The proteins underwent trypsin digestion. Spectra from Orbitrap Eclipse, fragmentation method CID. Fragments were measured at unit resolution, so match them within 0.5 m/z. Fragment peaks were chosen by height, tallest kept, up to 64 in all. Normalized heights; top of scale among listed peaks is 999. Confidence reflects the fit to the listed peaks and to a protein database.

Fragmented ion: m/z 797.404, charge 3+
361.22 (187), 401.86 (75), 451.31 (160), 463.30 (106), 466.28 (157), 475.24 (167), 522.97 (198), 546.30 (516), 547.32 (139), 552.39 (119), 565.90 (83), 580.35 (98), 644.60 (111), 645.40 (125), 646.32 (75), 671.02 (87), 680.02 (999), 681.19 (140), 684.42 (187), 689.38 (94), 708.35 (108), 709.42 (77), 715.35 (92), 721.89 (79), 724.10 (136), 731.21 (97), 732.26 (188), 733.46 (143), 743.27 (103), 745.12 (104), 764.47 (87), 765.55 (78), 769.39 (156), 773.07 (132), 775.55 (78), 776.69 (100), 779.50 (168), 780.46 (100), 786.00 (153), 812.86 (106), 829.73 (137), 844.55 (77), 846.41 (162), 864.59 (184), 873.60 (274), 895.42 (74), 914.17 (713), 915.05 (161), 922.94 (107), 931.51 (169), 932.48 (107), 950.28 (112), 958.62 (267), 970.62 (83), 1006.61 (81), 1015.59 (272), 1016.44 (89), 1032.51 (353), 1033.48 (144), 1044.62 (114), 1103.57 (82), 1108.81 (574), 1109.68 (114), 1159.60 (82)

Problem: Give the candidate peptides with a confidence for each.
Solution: {"[TMTpro]-SAPELELDQAGENSVANWR": "confident"}

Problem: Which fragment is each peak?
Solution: y(2) at 361.22; y(3) at 475.24; y(4) at 546.30; y(5) at 645.40; y(6) at 732.26; y(7) at 846.41; y(9) at 1032.51; y(10) at 1103.57; y(10)^2+ at 552.39; b(2) at 463.30; b(4) at 689.38; b(5)^2+ at 401.86; b(6) at 931.51; b(7) at 1044.62; b(8) at 1159.60; b(9)^2+ at 644.60; b(10)^2+ at 680.02; b(11)^2+ at 708.35; b(12)^2+ at 773.07; b(14)^2+ at 873.60; b(15)^2+ at 922.94; b(16)^2+ at 958.62; b(17)^2+ at 1015.59; b(18)^2+ at 1108.81; y(6)-17 at 715.35; b(10)-18^2+ at 671.02; b(14)-18^2+ at 864.59; b(15)-18^2+ at 914.17; b(17)-18^2+ at 1006.61; y(4) 13C at 547.32; b(6) 13C at 932.48; y(9) 13C at 1033.48

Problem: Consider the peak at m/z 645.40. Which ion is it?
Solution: What appears at m/z 645.40 is y(5), namely the last 5 residues (VANWR), charge 1+.